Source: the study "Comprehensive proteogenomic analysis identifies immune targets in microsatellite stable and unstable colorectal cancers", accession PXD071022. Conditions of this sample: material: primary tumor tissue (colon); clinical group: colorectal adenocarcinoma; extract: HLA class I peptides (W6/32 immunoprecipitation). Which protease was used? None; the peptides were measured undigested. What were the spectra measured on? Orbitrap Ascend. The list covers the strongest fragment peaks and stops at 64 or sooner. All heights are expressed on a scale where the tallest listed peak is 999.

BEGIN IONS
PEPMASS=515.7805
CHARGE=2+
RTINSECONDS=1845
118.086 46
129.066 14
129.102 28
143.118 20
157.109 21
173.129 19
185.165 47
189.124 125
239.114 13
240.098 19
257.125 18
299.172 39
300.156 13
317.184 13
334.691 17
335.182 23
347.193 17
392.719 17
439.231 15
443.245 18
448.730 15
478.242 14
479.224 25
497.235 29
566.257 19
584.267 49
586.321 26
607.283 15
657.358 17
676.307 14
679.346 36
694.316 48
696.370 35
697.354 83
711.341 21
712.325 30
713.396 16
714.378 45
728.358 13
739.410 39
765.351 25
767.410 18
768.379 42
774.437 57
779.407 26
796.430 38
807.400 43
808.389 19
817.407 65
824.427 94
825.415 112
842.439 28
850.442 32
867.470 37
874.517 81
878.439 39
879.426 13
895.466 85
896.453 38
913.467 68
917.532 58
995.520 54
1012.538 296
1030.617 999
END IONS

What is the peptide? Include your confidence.
1) QQKESIQAV, probability 99%

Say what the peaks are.
y1 118.09; y2 189.12; y3 317.18; y7 774.44; b2 257.13; b6 714.38; b7 842.44; b8 913.47; y3-H2O 299.17; y3-NH3 300.16; b2-H2O 239.11; b2-NH3 240.10; b4-NH3 497.24; b5-NH3 584.27; b6-H2O 696.37; b6-NH3 697.35; b7-H2O 824.43; b7-NH3 825.42; b8-H2O 895.47; b8-NH3 896.45; b8-NH3^2+ 448.73